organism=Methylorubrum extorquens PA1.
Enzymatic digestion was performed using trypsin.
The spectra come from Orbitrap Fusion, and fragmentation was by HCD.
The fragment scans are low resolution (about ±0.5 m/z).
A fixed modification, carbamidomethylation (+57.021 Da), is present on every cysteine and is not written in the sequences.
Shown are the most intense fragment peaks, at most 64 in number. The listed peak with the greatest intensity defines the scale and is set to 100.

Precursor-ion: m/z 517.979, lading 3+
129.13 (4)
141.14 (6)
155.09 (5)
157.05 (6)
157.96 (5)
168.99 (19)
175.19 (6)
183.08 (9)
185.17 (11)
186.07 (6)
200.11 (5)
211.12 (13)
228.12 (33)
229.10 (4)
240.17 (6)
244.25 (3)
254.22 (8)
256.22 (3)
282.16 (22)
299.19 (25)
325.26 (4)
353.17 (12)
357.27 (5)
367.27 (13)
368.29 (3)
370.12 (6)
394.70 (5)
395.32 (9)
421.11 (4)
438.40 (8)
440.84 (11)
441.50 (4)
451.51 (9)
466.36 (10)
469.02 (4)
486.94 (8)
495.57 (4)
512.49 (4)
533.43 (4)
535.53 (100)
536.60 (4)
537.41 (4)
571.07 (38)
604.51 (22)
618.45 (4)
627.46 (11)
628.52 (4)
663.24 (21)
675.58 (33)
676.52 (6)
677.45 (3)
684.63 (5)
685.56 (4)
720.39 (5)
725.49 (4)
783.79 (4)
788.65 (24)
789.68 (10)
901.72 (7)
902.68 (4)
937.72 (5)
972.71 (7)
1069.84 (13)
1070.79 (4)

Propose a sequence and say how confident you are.
LNALAPAILAAETKR
Confidence: 99%
Runners-up: none in contention

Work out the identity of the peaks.
y(1) (175.19), y(4) (533.43), y(5) (604.51), y(6) (675.58), y(7) (788.65), y(8) (901.72), y(8)^2+ (451.51), y(9) (972.71), y(9)^2+ (486.94), y(10) (1069.84), y(10)^2+ (535.53), y(11)^2+ (571.07), y(12)^2+ (627.46), y(13)^2+ (663.24), b(2) (228.12), b(3) (299.19), y(6) iso1 (676.52), y(7) iso1 (789.68), y(8) iso1 (902.68), y(10) iso1 (1070.79)

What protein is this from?
dTDP-4-dehydrorhamnose reductase (rfbD, A0AAX3WPJ2), residues 77 to 91.

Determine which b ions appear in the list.
b2 and b3.

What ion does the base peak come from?
Ion y(10)^2+ is the peak at m/z 535.53: the last 10 residues (PAILAAETKR), charge 2+.

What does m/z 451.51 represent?
m/z 451.51 represents y(8)^2+, namely the last 8 residues (ILAAETKR), charge 2+.